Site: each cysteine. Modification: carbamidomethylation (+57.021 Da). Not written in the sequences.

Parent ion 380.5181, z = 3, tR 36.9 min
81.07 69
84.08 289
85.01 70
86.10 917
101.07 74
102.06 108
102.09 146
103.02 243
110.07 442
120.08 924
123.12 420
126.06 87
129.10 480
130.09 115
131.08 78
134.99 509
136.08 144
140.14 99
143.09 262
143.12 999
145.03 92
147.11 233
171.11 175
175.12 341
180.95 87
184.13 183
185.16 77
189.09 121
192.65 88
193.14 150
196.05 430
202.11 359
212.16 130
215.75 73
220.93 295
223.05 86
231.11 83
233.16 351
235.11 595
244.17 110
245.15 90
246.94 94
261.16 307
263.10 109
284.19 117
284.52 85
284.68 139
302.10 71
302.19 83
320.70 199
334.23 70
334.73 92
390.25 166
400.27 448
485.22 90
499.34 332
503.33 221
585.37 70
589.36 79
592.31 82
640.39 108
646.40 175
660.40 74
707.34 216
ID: GIDFDEGMKK
Estimated confidence: fairly confident, 90%
Mods: none
Chemical formula: C49H78N12O17S
Precursor error: -0.3 ppm
Bonds covered: 4 of 9
Source protein: peptidylprolyl isomerase (Esi_0197_0055, D8LHP1)
Position in protein: 141-150
Neutral mass: 1138.532 Da
Residues whose order the peaks leave open: G1-I2, D3-F4, E6-K9
Identified fragments: {"147.11": "y_1", "592.31": "y_5", "707.34": "y_6", "485.22": "y_8(2+)", "171.11": "b_2", "129.10": "y_1-H2O", "130.09": "y_1-NH3", "143.12": "a_2", "302.10": "int(DEG)", "84.08": "imm K-NH3", "86.10": "imm L/I", "102.06": "imm E", "120.08": "imm F"}

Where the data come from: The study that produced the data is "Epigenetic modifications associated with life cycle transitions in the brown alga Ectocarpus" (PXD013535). The specimen is from Ectocarpus siliculosus. Digestion of the proteins employed trypsin. Instrument: Q Exactive HF-X, HCD.